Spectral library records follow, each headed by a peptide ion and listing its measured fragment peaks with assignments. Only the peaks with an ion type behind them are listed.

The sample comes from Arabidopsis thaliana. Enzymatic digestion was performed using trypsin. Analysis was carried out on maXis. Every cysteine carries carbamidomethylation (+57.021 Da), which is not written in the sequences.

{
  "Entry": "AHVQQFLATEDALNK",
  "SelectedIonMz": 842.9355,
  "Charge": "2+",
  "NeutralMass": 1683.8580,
  "peaks": [[1476.767, 50, "y13"], [1377.695, 34, "y12"], [1249.637, 35, "y11"], [996.524, 23, "b9"], [861.426, 50, "y8"], [833.931, 19, "parent-18^2"], [824.443, 62, "b7"], [806.415, 28, "b7-18"], [790.387, 26, "y7"], [711.357, 40, "b6"], [564.287, 59, "b5"], [563.281, 28, "b10^2"], [560.299, 25, "y5"], [445.277, 29, "y4"], [436.229, 49, "b4"], [374.239, 27, "y3"], [308.171, 100, "b3"], [261.154, 27, "y2"], [209.104, 30, "b2"]]
}
Estimated probability: 99%